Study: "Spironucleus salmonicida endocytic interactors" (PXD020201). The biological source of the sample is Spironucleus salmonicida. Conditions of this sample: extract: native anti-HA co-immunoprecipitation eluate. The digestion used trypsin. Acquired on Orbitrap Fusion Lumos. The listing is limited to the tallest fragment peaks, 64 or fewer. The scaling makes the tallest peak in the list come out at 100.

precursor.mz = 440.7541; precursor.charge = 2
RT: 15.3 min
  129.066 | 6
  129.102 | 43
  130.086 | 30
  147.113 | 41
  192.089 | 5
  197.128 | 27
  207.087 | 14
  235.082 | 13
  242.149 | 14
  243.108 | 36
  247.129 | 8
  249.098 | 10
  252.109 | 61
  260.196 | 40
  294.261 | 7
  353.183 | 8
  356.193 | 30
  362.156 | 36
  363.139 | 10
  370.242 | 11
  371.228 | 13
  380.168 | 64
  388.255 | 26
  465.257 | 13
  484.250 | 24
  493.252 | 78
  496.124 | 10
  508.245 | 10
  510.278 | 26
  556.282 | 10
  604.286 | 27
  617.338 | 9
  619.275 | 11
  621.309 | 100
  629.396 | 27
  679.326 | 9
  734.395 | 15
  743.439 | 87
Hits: {"HNQIQIK": 0.99}
Mods: none
Chemical formula: C38H65N13O11
Calculated monoisotopic mass: 879.4926 Da
Share of listed intensity explained: 84%
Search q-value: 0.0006
Protein match: WD40 domain-containing protein (SS50377_18519, V6LCP2)
Protein positions: 1363-1369
Stretches of unproven order: none
Marked peaks:
  129.066 | 6 n/a
  129.102 | 43 y1-H2O
  130.086 | 30 y1-NH3
  147.113 | 41 y1
  192.089 | 5 n/a
  197.128 | 27 n/a
  207.087 | 14 n/a
  235.082 | 13 b2-NH3
  242.149 | 14 internal QI
  243.108 | 36 internal NQ
  247.129 | 8 b4++
  249.098 | 10 n/a
  252.109 | 61 b2
  260.196 | 40 y2
  294.261 | 7 n/a
  353.183 | 8 n/a
  356.193 | 30 internal NQI
  362.156 | 36 b3-H2O
  363.139 | 10 b3-NH3
  370.242 | 11 y3-H2O
  371.228 | 13 y3-NH3
  380.168 | 64 b3
  388.255 | 26 y3
  465.257 | 13 a4
  484.250 | 24 internal NQIQ
  493.252 | 78 b4
  496.124 | 10 n/a
  508.245 | 10 n/a
  510.278 | 26 n/a
  556.282 | 10 n/a
  604.286 | 27 b5-NH3
  617.338 | 9 n/a
  619.275 | 11 n/a
  621.309 | 100 b5
  629.396 | 27 y5
  679.326 | 9 n/a
  734.395 | 15 b6
  743.439 | 87 y6